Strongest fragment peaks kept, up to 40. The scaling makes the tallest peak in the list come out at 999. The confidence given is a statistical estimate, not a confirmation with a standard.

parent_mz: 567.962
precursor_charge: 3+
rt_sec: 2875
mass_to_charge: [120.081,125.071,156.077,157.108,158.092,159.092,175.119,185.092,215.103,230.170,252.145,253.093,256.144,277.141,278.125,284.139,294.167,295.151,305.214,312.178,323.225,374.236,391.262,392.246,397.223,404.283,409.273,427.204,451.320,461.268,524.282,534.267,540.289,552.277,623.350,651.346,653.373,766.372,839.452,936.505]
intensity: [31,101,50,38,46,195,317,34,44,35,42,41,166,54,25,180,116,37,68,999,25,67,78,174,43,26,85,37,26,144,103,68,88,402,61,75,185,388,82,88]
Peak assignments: y1-H2O+ 157.108; y1-NH3+ 158.092; imm W 159.092; y1+ 175.119; internal VD 215.103; internal DH 253.093; internal PW-CO 256.144; internal PW 284.139; y2-H2O+ 294.167; y2-NH3+ 295.151; whole tag 305.214; y2+ 312.178; b1+ 392.246; internal PWL 397.223; y3+ 427.204; a2+ 524.282; b2-H2O+ 534.267; y4+ 540.289; b2+ 552.277; a3+ 623.350; b3+ 651.346; y5+ 653.373; b4+ 766.372; y6+ 839.452; y7+ 936.505
Best hit: [TMTpro]-SC[Carbamidomethyl]VDPWLLDHR
Conf.: 99%
Mods: a TMTpro tag on the N-terminus and carbamidomethylation on C2; Elemental formula: C69[13C]7H117N19[15N]2O21S; Calculated mass: 1700.8629 Da; Share of listed intensity explained: 83%; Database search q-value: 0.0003; Precursor neutral mass: 1700.864 Da

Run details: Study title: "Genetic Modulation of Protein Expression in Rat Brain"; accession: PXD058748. The sample was taken from Rattus norvegicus. Experimental condition: material: whole brain. Proteins were proteolysed with trypsin. Precursors were fragmented using HCD; instrument: Orbitrap Fusion.